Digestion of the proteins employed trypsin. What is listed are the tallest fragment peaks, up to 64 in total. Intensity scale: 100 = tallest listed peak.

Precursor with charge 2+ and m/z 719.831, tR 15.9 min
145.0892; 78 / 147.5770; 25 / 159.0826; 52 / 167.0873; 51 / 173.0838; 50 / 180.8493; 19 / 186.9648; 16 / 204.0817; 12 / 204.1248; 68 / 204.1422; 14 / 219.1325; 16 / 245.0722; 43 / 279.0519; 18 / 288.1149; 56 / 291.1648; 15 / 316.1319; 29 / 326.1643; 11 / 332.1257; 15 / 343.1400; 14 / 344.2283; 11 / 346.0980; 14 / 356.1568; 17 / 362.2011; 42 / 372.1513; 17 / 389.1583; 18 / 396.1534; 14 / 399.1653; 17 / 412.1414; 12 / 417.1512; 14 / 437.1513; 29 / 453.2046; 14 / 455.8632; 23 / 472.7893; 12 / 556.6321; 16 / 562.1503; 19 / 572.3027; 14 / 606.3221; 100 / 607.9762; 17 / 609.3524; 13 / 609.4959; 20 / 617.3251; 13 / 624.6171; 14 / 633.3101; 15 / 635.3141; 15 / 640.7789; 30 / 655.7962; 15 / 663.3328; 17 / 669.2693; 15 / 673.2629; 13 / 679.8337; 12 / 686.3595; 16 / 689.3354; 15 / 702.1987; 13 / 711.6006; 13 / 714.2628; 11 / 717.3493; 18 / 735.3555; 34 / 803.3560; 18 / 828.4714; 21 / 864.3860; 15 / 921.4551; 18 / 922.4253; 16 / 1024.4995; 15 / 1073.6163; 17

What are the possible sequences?
1. TADETWEPFASGK 99%

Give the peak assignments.
mz,ion
288.1149,b3+
291.1648,y3+
362.2011,y4+
417.1512,b4+
606.3221,y6+
717.3493,y7-H2O+
735.3555,y7+
921.4551,y8+

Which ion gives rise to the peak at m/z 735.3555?
You are looking at y7+ at m/z 735.3555, which corresponds to the last 7 residues (EPFASGK), charge 1+.

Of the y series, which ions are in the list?
y3, y4, y6, y7 and y8.

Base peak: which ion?
Peak at m/z 606.3221, assigned y6+: the last 6 residues (PFASGK), charge 1+.

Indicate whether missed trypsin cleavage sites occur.
No, none.